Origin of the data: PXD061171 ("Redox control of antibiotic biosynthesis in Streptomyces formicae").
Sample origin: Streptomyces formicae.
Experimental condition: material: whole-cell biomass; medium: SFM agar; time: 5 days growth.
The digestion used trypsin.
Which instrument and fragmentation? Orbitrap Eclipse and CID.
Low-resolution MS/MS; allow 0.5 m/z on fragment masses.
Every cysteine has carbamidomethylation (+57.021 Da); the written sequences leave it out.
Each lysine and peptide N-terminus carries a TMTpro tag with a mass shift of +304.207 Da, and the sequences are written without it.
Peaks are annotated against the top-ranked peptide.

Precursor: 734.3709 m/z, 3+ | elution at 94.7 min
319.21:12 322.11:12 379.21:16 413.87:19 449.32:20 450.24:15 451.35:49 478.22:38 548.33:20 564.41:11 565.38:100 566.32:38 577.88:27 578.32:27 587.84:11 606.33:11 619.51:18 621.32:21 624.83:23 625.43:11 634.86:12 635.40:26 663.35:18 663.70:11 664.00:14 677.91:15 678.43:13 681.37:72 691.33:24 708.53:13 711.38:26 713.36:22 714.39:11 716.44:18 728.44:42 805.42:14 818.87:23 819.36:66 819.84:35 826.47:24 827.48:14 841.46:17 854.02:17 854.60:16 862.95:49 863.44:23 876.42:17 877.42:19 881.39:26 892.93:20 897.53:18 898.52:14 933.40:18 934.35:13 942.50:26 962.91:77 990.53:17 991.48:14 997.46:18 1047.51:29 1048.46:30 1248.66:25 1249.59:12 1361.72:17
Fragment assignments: 319.21 y2 +HY, 565.38 y4 +FV, 876.42 y7 +PDV, 933.40 y8 +G, 990.53 y9 +G, 1047.51 y10 +G, 713.36 b4, 826.47 b5 +I, 897.53 b6 +A, 606.33 b9^2 +QEG, 634.86 b10^2 +G, 663.35 b11^2 +G, 819.36 b14^2 +PDV, 892.93 b15^2 +F, 548.33 b3-H2O, 728.44 p-H2O^3, 714.39 b4 13C, 827.48 b5 13C, 934.35 y8 13C
Leading candidate: GFGFIAQEGGGPDVFVHY (99%)
PTMs: only the fixed ones
Chemical formula: C98[13C]7H146N22[15N]2O28
Monoisotopic mass: 2200.0914 Da
Error: -0.2 ppm
Intensity explained: 31%
Bonds covered: 10 of 17
Protein match: Cold shock protein CspD (KY5_4638c, A0A291QDS1)
Organism: Streptomyces formicae
Peptide ends: one end was not made by the enzyme